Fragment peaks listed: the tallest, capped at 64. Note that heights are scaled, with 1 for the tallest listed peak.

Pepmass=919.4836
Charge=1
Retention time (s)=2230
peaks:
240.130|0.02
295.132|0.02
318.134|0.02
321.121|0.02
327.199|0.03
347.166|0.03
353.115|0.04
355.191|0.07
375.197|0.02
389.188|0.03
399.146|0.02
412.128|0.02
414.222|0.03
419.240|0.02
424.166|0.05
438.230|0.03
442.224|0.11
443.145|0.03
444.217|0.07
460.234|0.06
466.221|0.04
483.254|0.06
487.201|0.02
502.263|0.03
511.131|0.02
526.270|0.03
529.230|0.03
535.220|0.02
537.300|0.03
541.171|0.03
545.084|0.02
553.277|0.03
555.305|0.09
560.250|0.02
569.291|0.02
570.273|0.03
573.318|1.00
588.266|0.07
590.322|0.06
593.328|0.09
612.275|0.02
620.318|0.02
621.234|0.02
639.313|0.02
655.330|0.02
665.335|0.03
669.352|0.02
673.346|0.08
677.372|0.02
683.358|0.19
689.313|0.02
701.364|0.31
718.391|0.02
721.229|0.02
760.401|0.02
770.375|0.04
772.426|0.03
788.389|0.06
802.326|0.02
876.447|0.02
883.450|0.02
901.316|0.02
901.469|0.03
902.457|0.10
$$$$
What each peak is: y6 573.318, y8 772.426, b3 347.166, b4 444.217, b6 588.266, b7 701.364, b8 788.389, y6-H2O 555.305, b6-H2O 570.273, b7-H2O 683.358, b8-H2O 770.375, a8 760.401, prec-H2O 901.469, prec-NH3 902.457, internal PSGL 355.191, internal PSGLS 442.224
Top hit: FAQPSGLSL, probability 98%
Mods: none | Mass error: -5.2 ppm | Intensity explained: 62% | Cleavages seen: 6 of 8

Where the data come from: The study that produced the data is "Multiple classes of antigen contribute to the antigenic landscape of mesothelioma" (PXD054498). The sample derives from Homo sapiens. Recorded for this sample: material: pleural effusion cells; clinical group: epithelioid malignant pleural mesothelioma; extract: HLA class I peptides (W6/32 immunoprecipitation). The peptides were not produced by a protease digestion step. The experiment used Bruker Daltonics timsTOF series as its mass spectrometer.